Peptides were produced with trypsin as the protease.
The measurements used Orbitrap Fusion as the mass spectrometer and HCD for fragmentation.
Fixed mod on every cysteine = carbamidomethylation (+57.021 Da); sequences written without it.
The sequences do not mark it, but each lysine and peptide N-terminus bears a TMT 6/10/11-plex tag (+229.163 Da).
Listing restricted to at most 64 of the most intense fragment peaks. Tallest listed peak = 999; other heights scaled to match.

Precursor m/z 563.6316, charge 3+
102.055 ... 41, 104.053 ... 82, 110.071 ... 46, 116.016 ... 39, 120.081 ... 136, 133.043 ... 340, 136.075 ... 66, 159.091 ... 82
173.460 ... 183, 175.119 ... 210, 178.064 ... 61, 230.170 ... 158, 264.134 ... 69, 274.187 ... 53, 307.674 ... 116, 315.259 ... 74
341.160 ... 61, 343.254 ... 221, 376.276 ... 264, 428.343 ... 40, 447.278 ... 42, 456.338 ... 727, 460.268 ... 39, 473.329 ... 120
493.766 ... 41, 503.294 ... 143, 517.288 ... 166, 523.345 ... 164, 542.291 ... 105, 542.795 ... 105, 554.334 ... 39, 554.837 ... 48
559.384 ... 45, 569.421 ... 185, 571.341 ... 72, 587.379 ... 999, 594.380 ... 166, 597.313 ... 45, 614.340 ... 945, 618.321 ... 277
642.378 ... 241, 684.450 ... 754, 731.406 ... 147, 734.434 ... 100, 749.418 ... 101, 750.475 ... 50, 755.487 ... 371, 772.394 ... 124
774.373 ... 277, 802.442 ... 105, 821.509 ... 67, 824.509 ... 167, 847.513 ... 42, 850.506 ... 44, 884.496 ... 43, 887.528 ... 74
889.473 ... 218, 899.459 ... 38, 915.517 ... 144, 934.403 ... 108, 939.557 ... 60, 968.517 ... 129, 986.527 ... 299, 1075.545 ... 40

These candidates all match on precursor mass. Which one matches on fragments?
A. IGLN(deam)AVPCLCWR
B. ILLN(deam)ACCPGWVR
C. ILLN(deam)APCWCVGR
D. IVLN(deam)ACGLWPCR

B, i.e. ILLN(deam)ACCPGWVR. Matched b and y fragment ions: 2 for A, 15 for B, 7 for C and 2 for D.

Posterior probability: 0.99
Ion assignments: imm(C(cam)) at 133.043 | imm(W) at 159.091 | y1+ at 175.119 | whole tag at 230.170 | y2+ at 274.187 | y5++ at 307.674 | a1+ at 315.259 | PGW internal at 341.160 | b1+ at 343.254 | a2+ at 428.343 | b2+ at 456.338 | y3+ at 460.268 | y4+ at 517.288 | b3+ at 569.421 | y5-NH3+ at 597.313 | y5+ at 614.340 | b4+ at 684.450 | b5+ at 755.487 | y6+ at 774.373 | a6+ at 887.528 | b6+ at 915.517 | y7+ at 934.403 | b7+ at 1075.545